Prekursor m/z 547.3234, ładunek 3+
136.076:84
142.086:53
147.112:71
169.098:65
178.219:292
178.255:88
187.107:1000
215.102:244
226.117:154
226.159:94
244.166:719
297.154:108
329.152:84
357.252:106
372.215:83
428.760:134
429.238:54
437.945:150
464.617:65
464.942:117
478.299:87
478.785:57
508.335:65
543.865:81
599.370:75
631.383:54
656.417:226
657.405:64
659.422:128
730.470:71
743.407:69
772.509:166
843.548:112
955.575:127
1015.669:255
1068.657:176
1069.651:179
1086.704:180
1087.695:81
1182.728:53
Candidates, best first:
1. DVNPQAPVHILVIPK (very high, 99%)
PTMs: none | Molecular formula: C76H126N20O20 | Monoisotopic mass: 1638.9457 Da | Matched intensity: 61% | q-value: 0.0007 | From protein: Uncharacterized protein (I4F81_010981, A0ACC3CEH5) | Residues: 96-110 | Neutral mass: 1638.948 Da | Stretches of unproven order: D1-V2, P4-Q5, P7-V12
Interpreted peaks: 147.112 (y_1), 169.098 (internal AP), 187.107 (a_2), 215.102 (b_2), 226.117 (internal PQ), 244.166 (y_2), 297.154 (internal PQA), 329.152 (b_3), 357.252 (y_3), 437.945 (y_12+++), 508.335 (y_9++), 543.865 (y_10++), 599.370 (y_11-NH3++), 656.417 (y_12++), 659.422 (internal PVHILV), 1015.669 (y_9), 1086.704 (y_10)

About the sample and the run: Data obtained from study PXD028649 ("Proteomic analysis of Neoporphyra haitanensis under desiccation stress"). Origin (species): Pyropia haitanensis. Recorded for this sample: material: thalli; treatment: desiccation to 5% relative water content. Proteolysis: trypsin. For these measurements the instrument was Orbitrap Fusion Lumos and fragmentation was done by HCD.